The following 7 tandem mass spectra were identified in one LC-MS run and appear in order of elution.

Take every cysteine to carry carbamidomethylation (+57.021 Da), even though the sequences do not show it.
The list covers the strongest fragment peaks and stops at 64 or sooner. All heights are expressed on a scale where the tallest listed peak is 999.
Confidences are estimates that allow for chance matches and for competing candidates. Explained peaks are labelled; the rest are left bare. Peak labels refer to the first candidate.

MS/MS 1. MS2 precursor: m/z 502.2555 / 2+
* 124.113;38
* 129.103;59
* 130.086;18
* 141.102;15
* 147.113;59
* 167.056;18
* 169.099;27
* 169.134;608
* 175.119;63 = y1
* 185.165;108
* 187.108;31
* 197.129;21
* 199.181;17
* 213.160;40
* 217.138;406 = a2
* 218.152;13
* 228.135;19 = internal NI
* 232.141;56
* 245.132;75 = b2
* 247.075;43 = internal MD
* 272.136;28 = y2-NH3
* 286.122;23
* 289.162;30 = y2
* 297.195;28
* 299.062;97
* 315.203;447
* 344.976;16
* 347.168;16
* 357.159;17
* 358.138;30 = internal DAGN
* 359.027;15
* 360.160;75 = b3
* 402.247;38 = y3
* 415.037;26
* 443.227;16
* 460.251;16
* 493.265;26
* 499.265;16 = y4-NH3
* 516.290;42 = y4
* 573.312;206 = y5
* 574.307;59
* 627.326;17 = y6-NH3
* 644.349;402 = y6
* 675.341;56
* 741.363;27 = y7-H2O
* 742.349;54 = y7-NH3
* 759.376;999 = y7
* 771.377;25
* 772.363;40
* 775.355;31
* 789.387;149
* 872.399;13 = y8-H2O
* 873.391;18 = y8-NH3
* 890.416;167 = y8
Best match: LMDAGNINR, 0.99
Modifications: none; Formula: C40H70N14O14S; Monoisotopic mass: 1002.4917 Da; Bond coverage: 8 of 8; Observed mass: 1002.496 Da

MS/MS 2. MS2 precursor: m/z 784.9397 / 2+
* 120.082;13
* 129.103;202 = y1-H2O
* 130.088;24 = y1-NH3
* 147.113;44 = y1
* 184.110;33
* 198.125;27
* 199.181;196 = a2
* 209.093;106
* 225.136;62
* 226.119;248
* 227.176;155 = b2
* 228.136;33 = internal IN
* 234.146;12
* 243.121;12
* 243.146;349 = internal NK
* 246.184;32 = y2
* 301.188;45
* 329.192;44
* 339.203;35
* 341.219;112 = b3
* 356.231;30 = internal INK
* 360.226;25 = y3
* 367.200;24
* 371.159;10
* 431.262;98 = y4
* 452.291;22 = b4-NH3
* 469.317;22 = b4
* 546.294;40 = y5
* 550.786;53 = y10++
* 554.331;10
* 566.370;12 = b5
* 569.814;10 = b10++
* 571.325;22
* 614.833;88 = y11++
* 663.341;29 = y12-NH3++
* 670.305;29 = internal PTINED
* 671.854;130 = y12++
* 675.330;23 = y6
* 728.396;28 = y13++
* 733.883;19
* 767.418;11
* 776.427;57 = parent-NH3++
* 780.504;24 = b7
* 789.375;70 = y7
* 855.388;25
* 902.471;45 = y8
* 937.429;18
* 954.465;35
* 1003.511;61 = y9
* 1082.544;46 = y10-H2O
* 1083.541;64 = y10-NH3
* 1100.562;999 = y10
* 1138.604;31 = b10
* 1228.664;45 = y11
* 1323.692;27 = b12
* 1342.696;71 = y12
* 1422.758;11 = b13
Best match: IINKPTINEDANVK, 0.99
Modifications: none; Formula: C68H117N19O23; Monoisotopic mass: 1567.8570 Da; Bond coverage: 13 of 13; Observed mass: 1567.865 Da

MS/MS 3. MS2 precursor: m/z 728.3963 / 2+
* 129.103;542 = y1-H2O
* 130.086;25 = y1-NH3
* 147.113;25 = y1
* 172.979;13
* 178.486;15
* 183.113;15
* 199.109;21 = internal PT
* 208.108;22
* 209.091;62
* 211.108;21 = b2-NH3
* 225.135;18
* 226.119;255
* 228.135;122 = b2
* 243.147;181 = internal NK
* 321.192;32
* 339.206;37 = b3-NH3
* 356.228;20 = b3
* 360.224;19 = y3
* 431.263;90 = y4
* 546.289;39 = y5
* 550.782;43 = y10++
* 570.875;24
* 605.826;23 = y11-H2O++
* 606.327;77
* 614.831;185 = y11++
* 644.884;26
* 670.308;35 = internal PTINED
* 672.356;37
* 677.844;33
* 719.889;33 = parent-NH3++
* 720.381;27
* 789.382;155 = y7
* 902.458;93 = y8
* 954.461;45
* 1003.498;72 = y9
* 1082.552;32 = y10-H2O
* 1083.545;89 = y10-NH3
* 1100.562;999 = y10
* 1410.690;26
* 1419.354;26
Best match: INKPTINEDANVK, 0.99
Modifications: none; Formula: C62H106N18O22; Monoisotopic mass: 1454.7729 Da; Bond coverage: 9 of 12; Observed mass: 1454.778 Da

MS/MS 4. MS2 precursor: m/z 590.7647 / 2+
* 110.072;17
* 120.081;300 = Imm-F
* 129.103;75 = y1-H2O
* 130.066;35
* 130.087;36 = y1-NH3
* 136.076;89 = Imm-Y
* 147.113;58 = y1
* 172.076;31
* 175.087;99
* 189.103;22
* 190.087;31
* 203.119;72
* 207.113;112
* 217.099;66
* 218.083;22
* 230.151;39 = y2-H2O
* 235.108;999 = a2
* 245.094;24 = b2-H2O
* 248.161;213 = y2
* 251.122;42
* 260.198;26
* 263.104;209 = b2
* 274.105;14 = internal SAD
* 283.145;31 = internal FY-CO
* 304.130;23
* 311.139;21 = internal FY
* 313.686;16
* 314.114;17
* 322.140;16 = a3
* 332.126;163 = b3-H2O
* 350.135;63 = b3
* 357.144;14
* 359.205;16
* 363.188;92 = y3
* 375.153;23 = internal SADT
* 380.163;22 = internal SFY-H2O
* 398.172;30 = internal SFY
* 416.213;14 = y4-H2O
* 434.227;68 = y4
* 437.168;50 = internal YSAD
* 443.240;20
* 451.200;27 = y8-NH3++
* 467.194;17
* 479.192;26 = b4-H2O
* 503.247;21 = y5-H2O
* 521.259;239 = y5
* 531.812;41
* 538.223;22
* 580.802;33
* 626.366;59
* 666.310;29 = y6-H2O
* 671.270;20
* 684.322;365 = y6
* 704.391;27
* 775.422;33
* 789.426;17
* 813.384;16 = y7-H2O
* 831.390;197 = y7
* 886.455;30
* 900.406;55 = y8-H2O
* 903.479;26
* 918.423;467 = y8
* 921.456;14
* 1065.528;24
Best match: DFSFYSADTK, 0.99
Modifications: none; Formula: C54H73N11O19; Monoisotopic mass: 1179.5084 Da; Bond coverage: 8 of 9; Observed mass: 1179.515 Da

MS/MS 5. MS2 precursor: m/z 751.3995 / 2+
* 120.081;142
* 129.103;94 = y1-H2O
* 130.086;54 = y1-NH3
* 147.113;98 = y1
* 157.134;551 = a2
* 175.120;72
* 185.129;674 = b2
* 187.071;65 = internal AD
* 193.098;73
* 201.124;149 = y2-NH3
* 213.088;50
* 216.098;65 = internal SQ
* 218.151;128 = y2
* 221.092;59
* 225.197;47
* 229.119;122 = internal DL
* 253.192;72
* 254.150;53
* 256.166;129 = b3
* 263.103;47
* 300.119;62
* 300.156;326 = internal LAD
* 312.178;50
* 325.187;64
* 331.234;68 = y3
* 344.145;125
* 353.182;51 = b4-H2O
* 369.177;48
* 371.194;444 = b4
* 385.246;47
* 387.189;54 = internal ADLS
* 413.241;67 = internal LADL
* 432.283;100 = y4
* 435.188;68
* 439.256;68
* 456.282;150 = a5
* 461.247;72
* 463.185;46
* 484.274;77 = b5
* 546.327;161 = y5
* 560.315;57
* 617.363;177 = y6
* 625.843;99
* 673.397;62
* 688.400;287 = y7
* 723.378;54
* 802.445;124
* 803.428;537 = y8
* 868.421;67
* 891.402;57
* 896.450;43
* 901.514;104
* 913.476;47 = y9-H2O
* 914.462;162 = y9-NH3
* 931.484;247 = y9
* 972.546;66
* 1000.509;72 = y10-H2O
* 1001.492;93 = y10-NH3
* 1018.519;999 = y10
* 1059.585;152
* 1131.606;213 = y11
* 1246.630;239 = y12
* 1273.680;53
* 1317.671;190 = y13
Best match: ALADLSQDAANTLAK, 0.99
Modifications: none; Formula: C63H108N18O24; Monoisotopic mass: 1500.7784 Da; Bond coverage: 13 of 14; Observed mass: 1500.784 Da

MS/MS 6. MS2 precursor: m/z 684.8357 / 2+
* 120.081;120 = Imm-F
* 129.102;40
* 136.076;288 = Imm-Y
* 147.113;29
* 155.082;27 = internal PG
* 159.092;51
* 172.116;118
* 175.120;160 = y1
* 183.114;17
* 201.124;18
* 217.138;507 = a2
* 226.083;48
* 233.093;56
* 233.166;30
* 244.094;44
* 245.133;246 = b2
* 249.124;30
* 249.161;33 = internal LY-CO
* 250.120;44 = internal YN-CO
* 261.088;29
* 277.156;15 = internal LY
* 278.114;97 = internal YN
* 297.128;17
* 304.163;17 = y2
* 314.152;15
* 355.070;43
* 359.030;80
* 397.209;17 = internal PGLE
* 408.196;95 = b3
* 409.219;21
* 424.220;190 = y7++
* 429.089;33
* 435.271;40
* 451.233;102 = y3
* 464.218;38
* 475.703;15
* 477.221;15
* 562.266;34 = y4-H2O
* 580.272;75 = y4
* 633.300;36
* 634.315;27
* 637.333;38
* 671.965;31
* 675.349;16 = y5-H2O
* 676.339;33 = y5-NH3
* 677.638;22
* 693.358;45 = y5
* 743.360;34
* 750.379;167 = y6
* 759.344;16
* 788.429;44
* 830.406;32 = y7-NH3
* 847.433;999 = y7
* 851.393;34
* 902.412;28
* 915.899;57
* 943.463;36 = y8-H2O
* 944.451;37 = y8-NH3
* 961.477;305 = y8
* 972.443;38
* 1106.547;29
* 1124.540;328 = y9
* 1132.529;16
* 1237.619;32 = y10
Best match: MLYNPGLEFER, 0.99
Modifications: none; Formula: C62H93N15O18S; Monoisotopic mass: 1367.6544 Da; Bond coverage: 10 of 10; Observed mass: 1367.657 Da

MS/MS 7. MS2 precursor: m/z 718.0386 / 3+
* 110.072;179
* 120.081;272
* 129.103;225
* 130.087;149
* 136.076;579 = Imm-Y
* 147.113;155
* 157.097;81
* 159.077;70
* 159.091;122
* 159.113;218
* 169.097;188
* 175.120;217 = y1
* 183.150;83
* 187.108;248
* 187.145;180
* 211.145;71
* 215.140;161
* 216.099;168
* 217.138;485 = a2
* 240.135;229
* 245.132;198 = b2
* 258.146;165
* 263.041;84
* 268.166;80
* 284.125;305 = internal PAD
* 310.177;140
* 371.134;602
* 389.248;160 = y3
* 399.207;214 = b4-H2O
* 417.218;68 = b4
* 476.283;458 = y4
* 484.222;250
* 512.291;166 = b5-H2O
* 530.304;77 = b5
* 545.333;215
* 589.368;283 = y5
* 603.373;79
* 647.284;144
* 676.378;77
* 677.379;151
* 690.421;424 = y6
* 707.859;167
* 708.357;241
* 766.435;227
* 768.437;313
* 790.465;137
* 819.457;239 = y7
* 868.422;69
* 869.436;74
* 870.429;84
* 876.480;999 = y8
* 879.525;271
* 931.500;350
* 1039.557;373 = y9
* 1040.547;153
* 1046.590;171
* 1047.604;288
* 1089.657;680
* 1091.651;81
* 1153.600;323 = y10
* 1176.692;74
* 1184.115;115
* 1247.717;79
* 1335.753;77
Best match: MIATISPADVNYGETLSTLR, 0.99
Modifications: none; Formula: C93H154N24O32S; Monoisotopic mass: 2151.0882 Da; Bond coverage: 12 of 19; Observed mass: 2151.094 Da

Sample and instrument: The sample was prepared from Homo sapiens. Acquired with HCD fragmentation.